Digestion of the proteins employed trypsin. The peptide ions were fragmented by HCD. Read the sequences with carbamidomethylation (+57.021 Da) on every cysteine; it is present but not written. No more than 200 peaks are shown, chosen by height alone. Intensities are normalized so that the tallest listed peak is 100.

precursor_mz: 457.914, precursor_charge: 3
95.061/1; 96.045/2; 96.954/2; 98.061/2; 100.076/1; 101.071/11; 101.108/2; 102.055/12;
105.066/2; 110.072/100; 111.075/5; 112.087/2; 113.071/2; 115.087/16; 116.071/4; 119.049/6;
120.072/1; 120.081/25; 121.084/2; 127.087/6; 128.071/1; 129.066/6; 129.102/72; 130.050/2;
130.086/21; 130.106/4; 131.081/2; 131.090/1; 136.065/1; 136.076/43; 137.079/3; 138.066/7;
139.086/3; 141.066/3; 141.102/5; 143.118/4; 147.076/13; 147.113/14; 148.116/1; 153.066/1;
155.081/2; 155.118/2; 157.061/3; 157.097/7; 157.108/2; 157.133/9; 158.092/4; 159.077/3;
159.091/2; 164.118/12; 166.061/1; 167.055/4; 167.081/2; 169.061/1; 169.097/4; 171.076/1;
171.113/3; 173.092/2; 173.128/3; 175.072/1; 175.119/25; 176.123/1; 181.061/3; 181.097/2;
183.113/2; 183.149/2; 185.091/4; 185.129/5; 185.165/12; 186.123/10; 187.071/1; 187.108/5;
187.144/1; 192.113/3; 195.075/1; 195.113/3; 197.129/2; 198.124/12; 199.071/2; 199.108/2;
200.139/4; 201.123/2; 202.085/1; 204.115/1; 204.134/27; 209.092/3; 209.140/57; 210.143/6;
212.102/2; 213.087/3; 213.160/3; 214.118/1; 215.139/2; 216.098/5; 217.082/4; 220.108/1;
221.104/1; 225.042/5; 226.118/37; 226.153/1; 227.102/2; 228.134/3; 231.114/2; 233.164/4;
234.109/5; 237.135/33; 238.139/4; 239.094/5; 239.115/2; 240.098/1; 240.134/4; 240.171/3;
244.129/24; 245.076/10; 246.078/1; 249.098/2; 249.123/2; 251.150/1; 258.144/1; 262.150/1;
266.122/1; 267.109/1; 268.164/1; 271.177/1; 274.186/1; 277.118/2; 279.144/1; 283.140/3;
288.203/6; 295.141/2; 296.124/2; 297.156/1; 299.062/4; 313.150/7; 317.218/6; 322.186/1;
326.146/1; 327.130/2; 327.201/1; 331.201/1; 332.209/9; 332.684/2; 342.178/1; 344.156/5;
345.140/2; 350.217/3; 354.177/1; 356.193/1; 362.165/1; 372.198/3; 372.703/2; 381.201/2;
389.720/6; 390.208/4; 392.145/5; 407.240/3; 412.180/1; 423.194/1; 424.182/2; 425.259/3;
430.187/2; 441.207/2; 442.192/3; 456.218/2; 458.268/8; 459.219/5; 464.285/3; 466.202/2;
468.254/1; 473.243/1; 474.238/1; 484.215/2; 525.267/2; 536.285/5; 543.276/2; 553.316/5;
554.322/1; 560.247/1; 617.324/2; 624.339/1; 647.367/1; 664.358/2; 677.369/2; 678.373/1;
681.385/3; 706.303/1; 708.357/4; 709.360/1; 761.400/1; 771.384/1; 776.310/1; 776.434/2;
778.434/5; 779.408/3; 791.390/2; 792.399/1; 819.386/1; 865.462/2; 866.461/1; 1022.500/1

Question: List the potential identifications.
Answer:
- HVIGEKDEFIGK	99%

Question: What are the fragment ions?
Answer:
| m/z | ion |
|---|---|
| 147.113 | y1 |
| 204.134 | y2 |
| 317.218 | y3 |
| 464.285 | y4 |
| 708.357 | y6 |
| 237.135 | b2 |
| 350.217 | b3 |
| 407.240 | b4 |
| 536.285 | b5 |
| 779.408 | b7 |
| 390.208 | b7 2+ |
| 129.102 | y1-H2O |
| 130.086 | y1-NH3 |
| 186.123 | y2-H2O |
| 187.108 | y2-NH3 |
| 332.209 | b3-H2O |
| 761.400 | b7-H2O |
| 381.201 | b7-H2O 2+ |
| 209.140 | a2 |
| 392.145 | internal DEF |
| 101.108 | imm. K |
| 102.055 | imm. E |
| 110.072 | imm. H |
| 120.081 | imm. F |
| 111.075 | imm. H iso1 |
| 121.084 | imm. F iso1 |
| 130.106 | y1-H2O iso1 |
| 131.090 | y1-NH3 iso1 |
| 148.116 | y1 iso1 |
| 210.143 | a2 iso1 |
| 238.139 | b2 iso1 |
| 709.360 | y6 iso1 |

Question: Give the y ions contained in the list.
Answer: y1, y2, y3, y4 and y6.